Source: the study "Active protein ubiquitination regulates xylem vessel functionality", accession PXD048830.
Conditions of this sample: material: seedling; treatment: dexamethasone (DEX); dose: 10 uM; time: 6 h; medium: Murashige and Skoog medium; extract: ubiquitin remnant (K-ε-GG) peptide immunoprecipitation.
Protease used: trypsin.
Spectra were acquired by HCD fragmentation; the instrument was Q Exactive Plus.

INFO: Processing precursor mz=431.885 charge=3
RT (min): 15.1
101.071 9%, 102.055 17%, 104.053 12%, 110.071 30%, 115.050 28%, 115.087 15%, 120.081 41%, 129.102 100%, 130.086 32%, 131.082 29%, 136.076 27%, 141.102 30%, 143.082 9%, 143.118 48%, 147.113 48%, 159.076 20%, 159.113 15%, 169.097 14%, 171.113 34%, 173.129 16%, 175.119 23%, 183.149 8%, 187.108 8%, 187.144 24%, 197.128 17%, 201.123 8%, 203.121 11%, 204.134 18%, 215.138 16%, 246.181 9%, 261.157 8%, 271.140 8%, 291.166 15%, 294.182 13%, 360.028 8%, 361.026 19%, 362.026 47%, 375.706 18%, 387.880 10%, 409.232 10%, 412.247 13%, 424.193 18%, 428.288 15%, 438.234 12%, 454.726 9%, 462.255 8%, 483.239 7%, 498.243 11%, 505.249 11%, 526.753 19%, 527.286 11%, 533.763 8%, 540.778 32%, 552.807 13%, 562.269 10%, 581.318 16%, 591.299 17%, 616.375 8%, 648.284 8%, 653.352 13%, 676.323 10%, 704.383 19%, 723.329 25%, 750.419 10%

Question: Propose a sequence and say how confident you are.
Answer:
#1 VAASK(gg)DENAFK (99%)

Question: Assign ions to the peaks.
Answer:
y1 147.113
y2 294.182
y6 723.329
y7^2 483.239
y8^2 526.753
y9^2 562.269
b2 171.113
y1-18 129.102
y1-17 130.086
a2 143.118
immonium E 102.055
immonium F 120.081

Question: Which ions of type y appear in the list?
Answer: y1, y2, y6, y7, y8 and y9.

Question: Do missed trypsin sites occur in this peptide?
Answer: No.

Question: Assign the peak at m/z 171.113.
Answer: For m/z 171.113, the assignment is b2: the first 2 residues (VA), charge 1+.

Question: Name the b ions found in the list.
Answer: b2.